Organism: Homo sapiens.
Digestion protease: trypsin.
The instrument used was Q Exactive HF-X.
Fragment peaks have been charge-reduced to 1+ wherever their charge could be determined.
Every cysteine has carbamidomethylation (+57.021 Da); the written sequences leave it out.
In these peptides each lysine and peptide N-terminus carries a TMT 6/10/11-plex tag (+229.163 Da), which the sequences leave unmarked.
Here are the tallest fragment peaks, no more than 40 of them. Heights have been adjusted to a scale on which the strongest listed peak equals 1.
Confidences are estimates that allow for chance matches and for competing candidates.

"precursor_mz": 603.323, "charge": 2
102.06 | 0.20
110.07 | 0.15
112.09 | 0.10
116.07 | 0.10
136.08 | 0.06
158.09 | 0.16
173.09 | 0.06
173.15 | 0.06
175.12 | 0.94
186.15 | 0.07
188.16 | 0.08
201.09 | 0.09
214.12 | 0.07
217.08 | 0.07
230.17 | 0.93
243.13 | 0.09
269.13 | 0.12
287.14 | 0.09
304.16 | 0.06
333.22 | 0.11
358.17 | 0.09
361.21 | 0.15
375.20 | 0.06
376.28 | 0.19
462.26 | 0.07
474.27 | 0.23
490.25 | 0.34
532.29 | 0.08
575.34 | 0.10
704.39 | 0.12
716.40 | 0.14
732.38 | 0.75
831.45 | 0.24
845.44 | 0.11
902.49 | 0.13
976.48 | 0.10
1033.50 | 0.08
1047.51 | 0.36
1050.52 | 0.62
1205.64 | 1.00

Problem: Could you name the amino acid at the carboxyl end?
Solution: Arginine [R].

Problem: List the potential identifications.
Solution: MELEVAER
Match confidence: 99%

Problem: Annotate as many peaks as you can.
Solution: 102.06 (immonium E), 112.09 (immonium R-NH3), 158.09 (y1-NH3), 173.09 (AE-CO internal), 175.12 (y1), 201.09 (AE internal), 230.17 (cleaved tag), 243.13 (EL internal), 287.14 (y2-NH3), 304.16 (y2), 333.22 (a1), 358.17 (y3-NH3), 361.21 (b1), 375.20 (y3), 462.26 (a2), 474.27 (y4), 490.25 (b2), 575.34 (a3), 704.39 (a4), 716.40 (y6), 732.38 (b4), 831.45 (b5), 845.44 (y7), 902.49 (b6), 1205.64 (parent)

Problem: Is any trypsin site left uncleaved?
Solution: No missed cleavages.